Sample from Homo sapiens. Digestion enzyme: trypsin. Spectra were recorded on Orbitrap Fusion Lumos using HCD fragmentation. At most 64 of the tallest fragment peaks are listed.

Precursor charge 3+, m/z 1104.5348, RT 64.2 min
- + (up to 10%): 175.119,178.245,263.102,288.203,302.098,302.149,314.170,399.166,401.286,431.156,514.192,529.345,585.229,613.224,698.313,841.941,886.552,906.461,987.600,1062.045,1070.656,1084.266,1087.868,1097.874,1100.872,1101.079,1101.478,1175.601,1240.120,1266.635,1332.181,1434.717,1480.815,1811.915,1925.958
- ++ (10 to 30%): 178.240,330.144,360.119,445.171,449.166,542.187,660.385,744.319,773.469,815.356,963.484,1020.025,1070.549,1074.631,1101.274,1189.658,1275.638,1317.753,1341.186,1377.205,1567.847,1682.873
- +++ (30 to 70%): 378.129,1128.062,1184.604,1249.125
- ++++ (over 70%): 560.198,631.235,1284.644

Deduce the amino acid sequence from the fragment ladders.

Precursor m/z = 1104.5348, charge = 3+, neutral mass = 3310.583 Da.

For the y series, read from the C-terminus and start from water plus a proton (19.018):
y1 175.119: +156.101 = R
y2 288.203: +113.084 = L/I
y3 401.286: +113.083 = L/I
y4 529.345: +128.059 = Q
y5 660.385: +131.040 = M
y6 773.469: +113.084 = L/I
y7 886.552: +113.083 = L/I
y8 987.600: +101.048 = T
y9 1074.631: +87.031 = S
y10 1189.658: +115.027 = D
y11 1317.753: +128.095 = K
y12 1480.815: +163.062 = Y
y13 1567.847: +87.032 = S
y14 1682.873: +115.026 = D
y15 1811.915: +129.042 = E
y16 1925.958: +114.043 = N
Difference between MH+ and the last y ion: 1385.63 = an unread stretch

b ions in order from the N-terminus, measured from a proton (1.007):
b? 330.144: +329.137 = an unread stretch
b? 445.171: +115.027 = D
b? 560.198: +115.027 = D
b? 631.235: +71.037 = A
b? 744.319: +113.084 = L/I
b? 815.356: +71.037 = A

Given the precursor mass, the b ion at 815.356 and the y ion at 1925.958 break bonds that are 571.28 apart: an unread stretch

That gives [329.137]DDALA[571.28]NEDSYKDSTLLMQLLR; these steps do not settle the rest. Each L may be isoleucine.

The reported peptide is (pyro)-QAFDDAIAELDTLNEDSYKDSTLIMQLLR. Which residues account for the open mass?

(pyro)-QAF accounts for the 329.137 gap (calc. 329.138).
ELDTL accounts for the 571.28 gap (calc. 571.285).
The whole peptide comes to 3310.592 Da, against 3310.583 measured.

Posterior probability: 99%
Fragment matches:
175.119,y1 +R
288.203,y2 +L
401.286,y3 +L
529.345,y4 +Q
660.385,y5 +M
773.469,y6 +I
886.552,y7 +L
987.600,y8 +T
1074.631,y9 +S
1189.658,y10 +D
1317.753,y11 +K
1480.815,y12 +Y
1567.847,y13 +S
1682.873,y14 +D
841.941,y14^2
1811.915,y15 +E
906.461,y15^2
1925.958,y16 +N
963.484,y16^2
1020.025,y17^2 +L
1070.549,y18^2 +T
1128.062,y19^2 +D
1184.604,y20^2 +L
1249.125,y21^2 +E
1284.644,y22^2 +A
1341.186,y23^2 +I
330.144,b3 +(pyro)-QAF
445.171,b4 +D
560.198,b5 +D
631.235,b6 +A
744.319,b7 +I
815.356,b8 +A
1062.045,y18-NH3^2
1175.601,y20-H2O^2
1240.120,y21-H2O^2
1275.638,y22-H2O^2
1332.181,y23-H2O^2
542.187,b5-H2O
613.224,b6-H2O
302.149,a3
263.102,internal FD
302.098,internal DDA
314.170,internal IAE
378.129,internal FDD
449.166,internal AFDD